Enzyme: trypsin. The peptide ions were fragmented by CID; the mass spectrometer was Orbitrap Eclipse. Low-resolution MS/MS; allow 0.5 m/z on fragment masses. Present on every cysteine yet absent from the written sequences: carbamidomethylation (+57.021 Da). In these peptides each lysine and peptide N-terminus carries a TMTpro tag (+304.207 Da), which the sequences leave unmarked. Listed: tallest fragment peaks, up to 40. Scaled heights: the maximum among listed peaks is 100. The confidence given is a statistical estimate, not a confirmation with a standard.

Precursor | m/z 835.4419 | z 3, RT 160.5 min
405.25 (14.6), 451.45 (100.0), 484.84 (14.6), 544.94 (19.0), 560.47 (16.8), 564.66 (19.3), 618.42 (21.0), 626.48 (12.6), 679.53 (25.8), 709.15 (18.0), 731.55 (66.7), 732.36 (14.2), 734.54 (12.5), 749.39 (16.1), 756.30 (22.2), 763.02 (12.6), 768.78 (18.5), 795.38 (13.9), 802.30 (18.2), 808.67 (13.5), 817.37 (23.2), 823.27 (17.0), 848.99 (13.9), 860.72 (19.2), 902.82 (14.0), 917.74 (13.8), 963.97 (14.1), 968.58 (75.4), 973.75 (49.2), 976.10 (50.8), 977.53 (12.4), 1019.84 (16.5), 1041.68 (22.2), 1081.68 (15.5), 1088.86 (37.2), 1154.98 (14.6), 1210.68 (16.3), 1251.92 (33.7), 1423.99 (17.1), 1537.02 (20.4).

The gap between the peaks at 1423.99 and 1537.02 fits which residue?
The residue mass of leucine or isoleucine (L/I) is 113.08, which matches the gap of 113.03.

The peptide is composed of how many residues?
A total of 16 residues.

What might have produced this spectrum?
EALIEIDYGDLCEDLK
P(correct): 99%

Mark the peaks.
{"451.45": "y1", "484.84": "y5++", "564.66": "y2", "626.48": "b8++", "679.53": "y3", "709.15": "y9++", "731.55": "b4", "732.36": "b4 iso1", "808.67": "y4", "823.27": "y11++", "848.99": "b12++", "860.72": "b5", "968.58": "y5", "973.75": "b6", "1081.68": "y6", "1088.86": "b7", "1251.92": "b8", "1423.99": "b10", "1537.02": "b11"}

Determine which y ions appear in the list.
y1, y2, y3, y4, y5, y6, y9 and y11.

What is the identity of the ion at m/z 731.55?
The m/z 731.55 peak is b4, meaning the first 4 residues (EALI), charge 1+.

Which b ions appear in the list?
b4, b5, b6, b7, b8, b10, b11 and b12.